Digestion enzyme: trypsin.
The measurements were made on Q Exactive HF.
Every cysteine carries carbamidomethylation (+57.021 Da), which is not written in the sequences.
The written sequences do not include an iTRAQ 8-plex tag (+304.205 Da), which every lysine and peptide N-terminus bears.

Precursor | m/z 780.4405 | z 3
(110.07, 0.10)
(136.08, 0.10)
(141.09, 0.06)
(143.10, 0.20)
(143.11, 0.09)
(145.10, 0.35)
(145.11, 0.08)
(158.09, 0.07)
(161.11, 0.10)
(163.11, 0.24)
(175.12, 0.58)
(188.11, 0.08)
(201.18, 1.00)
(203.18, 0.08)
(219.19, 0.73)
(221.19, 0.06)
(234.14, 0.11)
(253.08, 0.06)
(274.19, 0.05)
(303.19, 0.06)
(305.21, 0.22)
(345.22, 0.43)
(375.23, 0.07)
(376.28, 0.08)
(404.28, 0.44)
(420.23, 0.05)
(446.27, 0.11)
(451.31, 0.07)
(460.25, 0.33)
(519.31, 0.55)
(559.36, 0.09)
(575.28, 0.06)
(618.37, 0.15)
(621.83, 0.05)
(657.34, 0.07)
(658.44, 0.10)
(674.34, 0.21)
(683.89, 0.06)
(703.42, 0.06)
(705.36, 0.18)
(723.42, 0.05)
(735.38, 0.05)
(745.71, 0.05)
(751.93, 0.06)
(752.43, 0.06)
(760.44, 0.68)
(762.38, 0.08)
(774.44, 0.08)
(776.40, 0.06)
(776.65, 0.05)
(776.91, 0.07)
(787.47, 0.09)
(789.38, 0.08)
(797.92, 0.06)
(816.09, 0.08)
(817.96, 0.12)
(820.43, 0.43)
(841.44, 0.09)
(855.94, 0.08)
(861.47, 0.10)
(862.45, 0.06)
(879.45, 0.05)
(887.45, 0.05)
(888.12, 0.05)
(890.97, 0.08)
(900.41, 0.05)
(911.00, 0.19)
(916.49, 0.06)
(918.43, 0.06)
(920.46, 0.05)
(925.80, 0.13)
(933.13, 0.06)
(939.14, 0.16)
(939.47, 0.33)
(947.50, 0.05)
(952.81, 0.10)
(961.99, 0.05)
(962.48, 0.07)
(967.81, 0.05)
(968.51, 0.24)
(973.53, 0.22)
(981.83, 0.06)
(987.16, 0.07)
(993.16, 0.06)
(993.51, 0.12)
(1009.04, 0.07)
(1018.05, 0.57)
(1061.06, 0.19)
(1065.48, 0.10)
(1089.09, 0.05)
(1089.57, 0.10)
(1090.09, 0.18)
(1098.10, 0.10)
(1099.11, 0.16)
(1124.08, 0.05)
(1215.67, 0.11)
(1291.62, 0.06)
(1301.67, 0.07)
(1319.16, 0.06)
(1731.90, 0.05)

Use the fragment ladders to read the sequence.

Precursor at m/z 780.4405 and 3+, hence neutral mass 2338.300 Da.

y ladder (C-terminus first), start = water + proton (19.018):
y1 175.12: +156.10 = R
y2 274.19: +99.07 = V
y3 375.23: +101.04 = T
y4 446.27: +71.04 = A
y5 559.36: +113.09 = L/I
y6 658.44: +99.08 = V
y7 787.47: +129.03 = E
y 973.53: +186.06 = a gap that may be W, or A + D, or E + G (this step gives no order)
MH+ exceeds the last y ion by 1365.78, corresponding to unidentified residues

For the b series, read from the N-terminus and start from a proton (1.007):
b1 404.28: +403.27 = V with the terminal +304.21
b2 519.31: +115.03 = D
b3 618.37: +99.06 = V
b5 820.43: +202.06 = a gap that may be A + M, or D + S (this step gives no order)

Given the precursor mass, the b ion at 820.43 and the y ion at 973.53 break bonds that are 546.35 apart: a gap that may be K(+304.21) + N (this step gives no order)

Putting the steps together: VDV[202.06][546.35][186.06]EVLATVR. This is not a full sequence. Any L could be I.

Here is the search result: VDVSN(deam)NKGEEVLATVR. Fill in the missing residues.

Gap 202.06 -> SN(deam) (202.059)
Gap 546.35 -> NK(itraq8) (546.343)
Gap 186.06 -> GE (186.064)
Its calculated mass is 2338.295 Da, and the precursor gives 2338.300.

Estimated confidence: 0.99
Peaks accounted for: 158.09 (y1-17), 175.12 (y1), 274.19 (y2), 305.21 (tag ion), 375.23 (y3), 376.28 (a1), 404.28 (b1), 446.27 (y4), 519.31 (b2), 559.36 (y5), 618.37 (b3), 658.44 (y6), 683.89 (b7^2+), 703.42 (y10^2+), 751.93 (y11-17^2+), 752.43 (y11-17^2+ 13C), 760.44 (y11^2+), 774.44 (precursor-18^3+), 787.47 (y7), 817.96 (y12^2+), 820.43 (b5), 841.44 (b10^2+), 861.47 (y13^2+), 890.97 (b11^2+), 911.00 (y14^2+), 916.49 (y8), 968.51 (y15^2+), 973.53 (y9)